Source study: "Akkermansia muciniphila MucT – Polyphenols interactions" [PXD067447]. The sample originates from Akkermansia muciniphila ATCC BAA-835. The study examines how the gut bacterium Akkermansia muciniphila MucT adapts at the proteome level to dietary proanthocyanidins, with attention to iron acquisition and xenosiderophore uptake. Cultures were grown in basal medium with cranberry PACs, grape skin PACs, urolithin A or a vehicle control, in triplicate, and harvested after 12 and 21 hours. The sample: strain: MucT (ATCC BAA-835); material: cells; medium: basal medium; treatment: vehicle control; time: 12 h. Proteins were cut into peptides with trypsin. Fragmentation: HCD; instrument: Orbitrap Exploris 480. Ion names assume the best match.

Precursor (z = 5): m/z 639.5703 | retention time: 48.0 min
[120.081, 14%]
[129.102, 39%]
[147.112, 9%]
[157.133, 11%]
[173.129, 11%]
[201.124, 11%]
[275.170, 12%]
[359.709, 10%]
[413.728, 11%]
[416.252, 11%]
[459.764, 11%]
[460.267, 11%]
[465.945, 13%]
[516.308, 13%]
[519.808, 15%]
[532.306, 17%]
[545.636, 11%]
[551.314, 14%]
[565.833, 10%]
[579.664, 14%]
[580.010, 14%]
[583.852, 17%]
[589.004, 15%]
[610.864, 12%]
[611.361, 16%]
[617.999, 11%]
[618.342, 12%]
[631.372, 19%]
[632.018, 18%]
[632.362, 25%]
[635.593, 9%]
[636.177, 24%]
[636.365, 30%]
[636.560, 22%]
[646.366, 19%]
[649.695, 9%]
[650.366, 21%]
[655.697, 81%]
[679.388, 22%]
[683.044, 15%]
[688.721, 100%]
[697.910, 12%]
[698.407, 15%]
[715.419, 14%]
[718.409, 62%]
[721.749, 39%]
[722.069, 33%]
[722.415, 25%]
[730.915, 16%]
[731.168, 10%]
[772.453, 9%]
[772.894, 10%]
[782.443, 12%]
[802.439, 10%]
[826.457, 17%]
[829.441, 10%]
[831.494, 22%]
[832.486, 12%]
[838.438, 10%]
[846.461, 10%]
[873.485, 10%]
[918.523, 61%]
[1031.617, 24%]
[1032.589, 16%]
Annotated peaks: 129.102 = y(1)-H2O | 147.112 = y(1) | 173.129 = int LS-CO | 201.124 = int LS | 275.170 = y(2) | 359.709 = y(6)^2 | 413.728 = b(7)^2 | 416.252 = y(7)^2 | 459.764 = y(8)^2 | 460.267 = y(8)^2 M+1 | 516.308 = y(9)^2 | 519.808 = b(9)^2 | 532.306 = y(4) | 551.314 = b(14)^3 | 565.833 = y(10)^2 | 583.852 = b(10)^2 | 589.004 = b(15)^3 | 631.372 = y(5) | 632.018 = b(16)^3 | 655.697 = b(17)^3 | 688.721 = b(18)^3 | 697.910 = b(12)^2 | 698.407 = b(12)^2 M+1 | 715.419 = y(13)^2 | 718.409 = y(6) | 721.749 = b(19)^3 | 826.457 = b(7) | 831.494 = y(7) | 918.523 = y(8) | 1031.617 = y(9) | 1032.589 = b(18)^2
Suggested sequence: RITRPSDVLKLDQEIEAVVLSISVKEQK
ID confidence: almost certain
Lower-ranked matches: none
Modified residues: none; Elemental formula: C140H245N39O45; Calculated monoisotopic mass: 3192.8082 Da; Precursor mass error: +2.2 ppm; Matched intensity: 59%; Backbone bonds with an ion: 17 of 27; Species: Akkermansia muciniphila; Neutral mass: 3192.815 Da; Residues whose order the peaks leave open: R1-D7, V8-L9, L11-D12, Q13-E14, K25-E26